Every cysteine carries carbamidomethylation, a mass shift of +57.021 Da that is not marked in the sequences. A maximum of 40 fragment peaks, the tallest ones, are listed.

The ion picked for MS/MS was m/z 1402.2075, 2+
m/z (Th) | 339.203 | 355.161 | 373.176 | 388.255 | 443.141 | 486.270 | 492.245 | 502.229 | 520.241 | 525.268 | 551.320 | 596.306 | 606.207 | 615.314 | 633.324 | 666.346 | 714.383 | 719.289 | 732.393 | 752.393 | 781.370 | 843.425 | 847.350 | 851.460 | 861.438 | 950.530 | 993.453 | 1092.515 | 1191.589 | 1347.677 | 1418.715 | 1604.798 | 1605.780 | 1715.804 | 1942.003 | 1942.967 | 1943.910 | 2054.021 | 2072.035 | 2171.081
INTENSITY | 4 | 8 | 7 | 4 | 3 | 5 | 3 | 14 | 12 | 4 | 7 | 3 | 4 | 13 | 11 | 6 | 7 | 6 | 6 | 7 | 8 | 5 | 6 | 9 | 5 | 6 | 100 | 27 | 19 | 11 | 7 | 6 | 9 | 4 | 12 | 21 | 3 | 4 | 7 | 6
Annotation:
y3 +LQK	388.255
y4 +Y	551.320
y5 +D	666.346
y6 +D	781.370
y8 +PD	993.453
y9 +V	1092.515
y10 +V	1191.589
y12 +GV	1347.677
y13 +A	1418.715
y15 +GE	1604.798
y18 +PIQ	1942.967
y19 +E	2072.035
y20 +V	2171.081
b4	373.176
b5 +F	520.241
b6 +I	633.324
b7 +V	732.393
b8 +E	861.438
y16-NH3	1715.804
y19-H2O	2054.021
b4-H2O	355.161
b5-H2O	502.229
b6-H2O	615.314
b7-H2O	714.383
b8-H2O	843.425
a5	492.245
PIQ internal	339.203
PDDD internal	443.141
PIQGE internal	525.268
PIQGEA internal	596.306
PDDDY internal	606.207
PDDDYL internal	719.289
Best candidate: ETAAFIVEPIQGEAGVVVPDDDYLQK [near certain]
Modifications: none
Formula: C126H195N29O43
Intensity explained: 86%
Bonds covered: 15 of 25
Source protein: Ornithine aminotransferase (SMACR_02234, A0A8S8ZBE3)
Position in protein: 225-250
Protein's organism: Sordaria macrospora
Neutral mass: 2802.400 Da
Order not shown by the fragments: E1-A4, P9-Q11, G12-E13, G15-V16, P19-D20, L24-K26

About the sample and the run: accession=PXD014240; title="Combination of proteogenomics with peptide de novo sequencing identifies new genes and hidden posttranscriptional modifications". The sample was prepared from Sordaria macrospora. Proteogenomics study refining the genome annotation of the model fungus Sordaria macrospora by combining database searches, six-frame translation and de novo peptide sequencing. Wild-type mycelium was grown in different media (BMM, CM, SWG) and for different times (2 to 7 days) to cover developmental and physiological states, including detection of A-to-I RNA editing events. The protein sample was treated with trypsin for digestion.